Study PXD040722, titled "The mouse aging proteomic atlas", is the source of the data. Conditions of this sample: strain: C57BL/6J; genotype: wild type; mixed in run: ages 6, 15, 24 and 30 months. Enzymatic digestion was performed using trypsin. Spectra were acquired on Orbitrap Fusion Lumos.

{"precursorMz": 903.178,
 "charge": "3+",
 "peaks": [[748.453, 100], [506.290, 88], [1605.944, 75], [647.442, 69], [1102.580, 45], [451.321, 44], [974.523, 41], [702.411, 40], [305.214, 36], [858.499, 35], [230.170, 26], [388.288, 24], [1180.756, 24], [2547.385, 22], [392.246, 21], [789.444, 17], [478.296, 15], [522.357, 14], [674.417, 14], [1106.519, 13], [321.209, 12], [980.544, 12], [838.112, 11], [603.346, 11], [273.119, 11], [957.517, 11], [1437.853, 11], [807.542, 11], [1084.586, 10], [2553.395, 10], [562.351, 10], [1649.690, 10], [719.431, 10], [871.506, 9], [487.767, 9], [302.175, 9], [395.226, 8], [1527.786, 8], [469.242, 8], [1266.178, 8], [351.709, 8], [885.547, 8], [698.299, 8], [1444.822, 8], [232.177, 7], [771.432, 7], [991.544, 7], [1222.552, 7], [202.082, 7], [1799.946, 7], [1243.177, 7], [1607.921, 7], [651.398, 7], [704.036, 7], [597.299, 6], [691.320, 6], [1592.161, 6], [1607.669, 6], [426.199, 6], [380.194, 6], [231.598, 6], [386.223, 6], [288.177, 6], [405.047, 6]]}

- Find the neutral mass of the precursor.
  Applying (m/z − 1.00728) × 3 yields 2706.512 Da.

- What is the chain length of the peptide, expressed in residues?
  It has 18 residues.

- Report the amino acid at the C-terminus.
  K, that is, lysine.

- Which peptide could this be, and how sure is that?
  1) (tmtpro)-SNPVSNAQPAGAEK(tmtpro)PEAK(tmtpro) (confidence 99%)

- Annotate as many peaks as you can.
  * 451.321 = y1
* 522.357 = y2
* 651.398 = y3
* 748.453 = y4
* 1180.756 = y5
* 1437.853 = y8
* 719.431 = y8^2
* 1605.944 = y10
* 392.246 = b1
* 506.290 = b2
* 603.346 = b3
* 702.411 = b4
* 789.444 = b5
* 974.523 = b7
* 1102.580 = b8
* 1527.786 = b13
* 980.544 = b14^2
* 858.499 = y11-H2O^2
* 771.432 = b5-H2O
* 478.296 = a2
* 674.417 = a4
* 202.082 = SN internal
* 273.119 = SNA internal
* 426.199 = PAGAE internal
* 469.242 = PVSNA internal
* 562.351 = EK(tmtpro) internal
* 597.299 = PVSNAQ internal
* 305.214 = tag ion